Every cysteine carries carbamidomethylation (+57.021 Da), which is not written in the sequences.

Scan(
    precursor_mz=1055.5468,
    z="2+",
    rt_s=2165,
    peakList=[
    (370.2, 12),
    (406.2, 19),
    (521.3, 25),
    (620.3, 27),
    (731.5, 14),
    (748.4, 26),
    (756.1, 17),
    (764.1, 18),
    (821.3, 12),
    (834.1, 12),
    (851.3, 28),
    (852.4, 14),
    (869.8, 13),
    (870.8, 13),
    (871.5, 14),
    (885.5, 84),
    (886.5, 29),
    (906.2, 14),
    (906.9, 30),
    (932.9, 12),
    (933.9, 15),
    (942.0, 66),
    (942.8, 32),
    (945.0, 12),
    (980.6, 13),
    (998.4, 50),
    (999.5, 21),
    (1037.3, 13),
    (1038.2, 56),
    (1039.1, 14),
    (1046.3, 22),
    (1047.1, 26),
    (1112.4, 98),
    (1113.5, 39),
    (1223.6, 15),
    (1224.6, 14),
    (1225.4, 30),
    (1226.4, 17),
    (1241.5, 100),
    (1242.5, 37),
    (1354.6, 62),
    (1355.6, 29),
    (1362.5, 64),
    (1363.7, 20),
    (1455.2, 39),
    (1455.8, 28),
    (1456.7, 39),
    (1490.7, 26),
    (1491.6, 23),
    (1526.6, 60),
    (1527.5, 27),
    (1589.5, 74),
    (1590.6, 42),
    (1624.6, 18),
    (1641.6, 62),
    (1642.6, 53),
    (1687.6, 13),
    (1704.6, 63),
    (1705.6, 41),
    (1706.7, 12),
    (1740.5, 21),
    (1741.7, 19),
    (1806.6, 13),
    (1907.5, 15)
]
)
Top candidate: NIAAVDATLENLHQVDTTGK (prob. 99%)
Modifications: none
Chemical formula: C89H148N26O33
Calculated mass: 2109.0702 Da
Mass error: +4.2 ppm
Share of listed intensity explained: 71%
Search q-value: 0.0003
Organism: Akkermansia muciniphila
Ion assignments: 1241.5 y11, 1112.4 y10, 885.5 y8, 1589.5 b15, 942.0 y18^2, 1362.5 b13, 1704.6 b16, 1641.6 y15, 1354.6 y12, 1526.6 y14, 1642.6 y15 isotope, 998.4 y9 or b10, 1590.6 b15 isotope, 1705.6 b16 isotope, 1113.5 y10 isotope, 1242.5 y11 isotope, 906.9 y17^2, 1225.4 b12, 1355.6 y12 isotope, 886.5 y8 isotope, 851.3 b9-18, 1527.5 y14 isotope, 620.3 y6, 748.4 y7, 1046.3 p-18^2, 1363.7 b13 isotope, 406.2 y4, 1624.6 y15-17, 756.1 b8, 1226.4 b12 isotope, 852.4 b9-18 isotope, 1687.6 b16-17, 870.8 y16^2, 932.9 y18-18^2, 370.2 b4, 821.3 y15^2

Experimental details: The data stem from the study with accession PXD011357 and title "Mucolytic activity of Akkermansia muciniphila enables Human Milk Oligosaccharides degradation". Biological source: Akkermansia muciniphila ATCC BAA-835. Experimental condition: strain: Muc T (ATCC BAA-835); material: cells; genotype: wild type; medium: basal medium with 0.5% purified mucin; time: 15 h. Peptides were produced with trypsin as the protease. Instrument: LTQ Orbitrap; fragmentation: CID. Fragments were measured at unit resolution, so match them within 0.5 m/z.